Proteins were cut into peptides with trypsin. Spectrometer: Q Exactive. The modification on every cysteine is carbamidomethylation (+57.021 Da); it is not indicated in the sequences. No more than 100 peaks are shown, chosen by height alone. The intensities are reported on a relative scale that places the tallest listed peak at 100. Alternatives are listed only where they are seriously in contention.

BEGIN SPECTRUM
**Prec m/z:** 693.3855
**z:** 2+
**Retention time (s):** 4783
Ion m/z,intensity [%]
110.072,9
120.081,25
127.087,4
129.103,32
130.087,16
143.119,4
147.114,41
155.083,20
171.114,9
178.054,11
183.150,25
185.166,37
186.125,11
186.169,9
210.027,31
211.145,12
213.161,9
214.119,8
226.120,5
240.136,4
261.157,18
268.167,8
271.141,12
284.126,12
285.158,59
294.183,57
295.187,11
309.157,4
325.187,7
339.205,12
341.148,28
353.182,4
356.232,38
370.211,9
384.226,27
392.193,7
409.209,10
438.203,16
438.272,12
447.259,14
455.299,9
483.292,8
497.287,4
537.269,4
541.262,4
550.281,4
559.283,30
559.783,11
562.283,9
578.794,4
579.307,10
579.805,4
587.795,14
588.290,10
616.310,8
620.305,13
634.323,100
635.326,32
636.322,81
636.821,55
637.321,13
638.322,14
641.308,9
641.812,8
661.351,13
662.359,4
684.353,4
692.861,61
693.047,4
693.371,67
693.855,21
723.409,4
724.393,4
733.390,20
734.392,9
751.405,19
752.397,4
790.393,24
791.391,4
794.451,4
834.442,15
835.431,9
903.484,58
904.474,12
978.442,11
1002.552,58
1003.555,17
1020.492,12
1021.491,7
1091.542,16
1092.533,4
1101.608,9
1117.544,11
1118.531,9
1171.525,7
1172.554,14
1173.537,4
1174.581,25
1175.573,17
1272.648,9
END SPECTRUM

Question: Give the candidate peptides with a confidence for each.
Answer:
- LGNVVIEVDSVNK | 0.99

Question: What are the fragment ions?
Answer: 285.158 b_3 | 1002.552 y_9 | 903.484 y_8 | 147.114 y_1 | 356.232 a_4 | 129.103 y_1-H2O | 384.226 b_4 | 790.393 y_7 | 261.157 y_2 | 1003.555 y_9 13C | 130.087 y_1-NH3 | 447.259 y_4 | 661.351 y_6 | 271.141 internal GNV | 562.283 y_5 | 1101.608 y_10 | 171.114 b_2 | 370.211 internal GNVV | 455.299 a_5 | 483.292 b_5 | 791.391 y_7 13C | 662.359 y_6 13C | 143.119 a_2

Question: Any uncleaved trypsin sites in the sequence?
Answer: None were missed.

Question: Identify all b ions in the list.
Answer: b2, b3, b4 and b5.

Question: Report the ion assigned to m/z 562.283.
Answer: At m/z 562.283 the ion is y_5, which denotes the last 5 residues (DSVNK), charge 1+.